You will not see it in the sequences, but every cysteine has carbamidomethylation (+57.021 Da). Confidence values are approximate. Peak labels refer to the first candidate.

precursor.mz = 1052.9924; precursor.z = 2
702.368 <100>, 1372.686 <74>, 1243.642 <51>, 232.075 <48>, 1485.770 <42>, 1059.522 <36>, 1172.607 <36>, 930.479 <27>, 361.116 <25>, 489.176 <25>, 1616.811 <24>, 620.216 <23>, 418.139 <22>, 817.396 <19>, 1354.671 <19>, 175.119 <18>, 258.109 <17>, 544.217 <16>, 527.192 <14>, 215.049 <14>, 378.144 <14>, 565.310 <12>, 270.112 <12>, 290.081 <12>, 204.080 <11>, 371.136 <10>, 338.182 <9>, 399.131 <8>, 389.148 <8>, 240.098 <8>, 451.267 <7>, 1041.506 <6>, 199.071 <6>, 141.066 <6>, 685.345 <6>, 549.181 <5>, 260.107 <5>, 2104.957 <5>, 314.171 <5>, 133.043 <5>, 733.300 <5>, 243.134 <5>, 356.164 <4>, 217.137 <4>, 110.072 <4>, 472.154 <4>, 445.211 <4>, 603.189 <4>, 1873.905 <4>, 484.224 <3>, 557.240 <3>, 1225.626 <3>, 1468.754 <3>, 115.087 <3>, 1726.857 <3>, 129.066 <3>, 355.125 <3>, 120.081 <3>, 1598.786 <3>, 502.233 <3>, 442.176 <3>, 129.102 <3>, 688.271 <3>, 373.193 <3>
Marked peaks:
175.119,y1+
338.182,y2+
451.267,y3+
565.310,y4+
702.368,y5+
817.396,y6+
930.479,y7+
1059.522,y8+
1172.607,y9+
1243.642,y10+
1372.686,y11+
1485.770,y12+
1616.811,y13+
1873.905,y15+
232.075,b2+
361.116,b3+
489.176,b4+
620.216,b5+
733.300,b6+
685.345,y5-NH3+
1041.506,y8-H2O+
1225.626,y10-H2O+
1354.671,y11-H2O+
1468.754,y12-NH3+
1598.786,y13-H2O+
1726.857,y14-H2O+
472.154,b4-NH3+
603.189,b5-NH3+
204.080,a2+
2104.957,precursor+
240.098,int EQ-H2O
243.134,int IE
258.109,int EQ
260.107,int QM
290.081,int CE
314.171,int IEA
371.136,int EQM-H2O
373.193,int QMI
389.148,int EQM
418.139,int CEQ
445.211,int MIEA
502.233,int EQMI
549.181,int CEQM
110.072,imm H
133.043,imm C(cam)
Likeliest peptide: ACEQMIEALELDHNLYR
Probability: 0.99
Calculated monoisotopic mass: 2103.9718 Da; Explained intensity: 86%; Bond coverage: 15 of 16

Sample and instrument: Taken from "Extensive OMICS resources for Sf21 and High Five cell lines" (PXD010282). The study covers Spodoptera frugiperda and Trichoplusia ni. The sample: strain: Sf21; material: cells; extract: tryptic peptides, high pH reversed-phase prefractionated; method: MaxQuant Andromeda peak list, HCD FTMS. The digestion used trypsin. The software merged each recognised isotope cluster into one peak at charge 1.